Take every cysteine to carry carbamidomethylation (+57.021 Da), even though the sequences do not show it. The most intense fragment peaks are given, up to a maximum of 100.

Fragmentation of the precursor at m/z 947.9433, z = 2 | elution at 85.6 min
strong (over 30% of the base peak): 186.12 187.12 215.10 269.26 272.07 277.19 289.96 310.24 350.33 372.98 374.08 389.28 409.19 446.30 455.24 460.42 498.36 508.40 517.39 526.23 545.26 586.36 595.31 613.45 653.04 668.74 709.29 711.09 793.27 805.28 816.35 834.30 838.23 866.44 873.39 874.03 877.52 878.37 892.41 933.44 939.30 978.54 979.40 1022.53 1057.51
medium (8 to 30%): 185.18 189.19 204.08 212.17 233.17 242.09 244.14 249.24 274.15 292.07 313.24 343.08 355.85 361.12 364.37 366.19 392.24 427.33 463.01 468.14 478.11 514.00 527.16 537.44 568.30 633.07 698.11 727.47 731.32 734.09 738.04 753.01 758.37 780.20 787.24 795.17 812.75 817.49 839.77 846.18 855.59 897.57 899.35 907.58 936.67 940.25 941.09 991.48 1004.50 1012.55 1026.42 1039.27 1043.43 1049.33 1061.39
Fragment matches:
189.19  y(2)
212.17  b(3)
269.26  b(4)
409.19  b(6)-H2O
427.33  b(6)
478.11  y(5)
526.23  b(7)
527.16  b(7) isotope
595.31  b(8)-H2O
613.45  b(8)
838.23  y(8)
873.39  b(10)
939.30  p-H2O²⁺
1004.50  y(10)-H2O
1022.53  y(10)
1057.51  b(12)
Best candidate: GGPGSAVSPYPSFNVSSDVA (0.99)
Modifications: none; Elemental formula: C83H123N21O30; Monoisotopic mass: 1893.8745 Da; Precursor mass error: -1.3 ppm; Matched intensity: 20%; Bonds covered: 9 of 19; From protein: Annexin A1 (Anxa1, P10107); Position in protein: 30-49; Taxon: Mus musculus

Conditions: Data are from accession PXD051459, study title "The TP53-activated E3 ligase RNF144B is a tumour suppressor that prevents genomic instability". The sample comes from Mus musculus. Sample details: material: oncogene-expressing (E1A, HRas G12V) mouse embryonic fibroblasts; genotype: control shRNA (Renilla); medium: DMEM with 10% FBS. Proteins were cut into peptides with trypsin. The instrument was Orbitrap Eclipse, and the fragmentation method was HCD. Fragment m/z values are accurate only to about 0.5.